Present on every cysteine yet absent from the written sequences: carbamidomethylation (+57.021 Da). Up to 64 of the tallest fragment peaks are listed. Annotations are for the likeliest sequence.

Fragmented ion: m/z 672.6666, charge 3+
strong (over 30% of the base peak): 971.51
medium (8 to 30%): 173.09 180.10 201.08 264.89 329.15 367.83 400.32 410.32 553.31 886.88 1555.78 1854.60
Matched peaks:
m/z 553.31: y4+
m/z 971.51: y8+
m/z 201.08: b2+
m/z 329.15: b3+
m/z 173.09: a2+
Sequence: AEQEIDVIM(+15.99)PGYTHLQR
Reliability: 90%
PTMs: oxidation on M9; Elemental formula: C87H138N24O29S; Error: -0.1 ppm; Matched intensity: 62%; Cleavages seen: 4 of 16; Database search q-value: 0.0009; Observed mass: 2014.978 Da; Order not fixed by the main ion series: A1-E2, E4-M9, P10-T13, H14-R17

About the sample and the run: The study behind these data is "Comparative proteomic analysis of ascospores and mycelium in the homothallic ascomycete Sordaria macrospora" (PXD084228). Source organism: Sordaria macrospora. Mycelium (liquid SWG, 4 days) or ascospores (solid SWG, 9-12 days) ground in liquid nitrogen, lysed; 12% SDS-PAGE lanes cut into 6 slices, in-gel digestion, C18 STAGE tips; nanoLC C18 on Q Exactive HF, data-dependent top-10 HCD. The sample: genotype: wild type; medium: SWG medium. The protease used was trypsin. Data were collected with HCD fragmentation on Q Exactive HF.